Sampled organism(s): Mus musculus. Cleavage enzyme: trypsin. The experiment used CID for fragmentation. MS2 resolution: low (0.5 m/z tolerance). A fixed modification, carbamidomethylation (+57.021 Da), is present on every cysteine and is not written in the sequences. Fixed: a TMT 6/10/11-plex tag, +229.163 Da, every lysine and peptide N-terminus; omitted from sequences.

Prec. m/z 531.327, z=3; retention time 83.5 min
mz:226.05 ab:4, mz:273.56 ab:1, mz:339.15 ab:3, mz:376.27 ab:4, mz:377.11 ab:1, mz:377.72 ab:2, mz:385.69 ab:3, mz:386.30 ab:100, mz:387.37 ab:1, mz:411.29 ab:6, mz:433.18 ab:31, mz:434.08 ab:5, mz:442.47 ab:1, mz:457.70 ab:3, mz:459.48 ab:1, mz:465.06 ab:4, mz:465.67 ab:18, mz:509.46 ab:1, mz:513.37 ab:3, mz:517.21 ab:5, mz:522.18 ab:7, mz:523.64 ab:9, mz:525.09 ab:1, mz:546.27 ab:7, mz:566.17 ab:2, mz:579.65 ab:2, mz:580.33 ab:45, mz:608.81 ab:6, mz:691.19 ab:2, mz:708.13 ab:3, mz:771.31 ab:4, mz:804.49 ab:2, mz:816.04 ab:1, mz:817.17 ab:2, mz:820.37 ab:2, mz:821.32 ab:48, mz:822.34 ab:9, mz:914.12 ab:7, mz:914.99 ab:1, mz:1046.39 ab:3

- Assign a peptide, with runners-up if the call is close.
  ALMYIPQLGK, 0.99

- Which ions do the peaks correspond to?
  - y1, 376.27
- y1 isotope, 377.11
- y5++, 386.30
- b5++, 411.29
- y2, 433.18
- y2 isotope, 434.08
- a3, 517.21
- b7++, 523.64
- y3, 546.27
- b8++, 580.33
- b9++, 608.81
- b4, 708.13
- y5, 771.31
- b5, 821.32
- b5 isotope, 822.34
- b7, 1046.39

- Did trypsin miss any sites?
  It has none.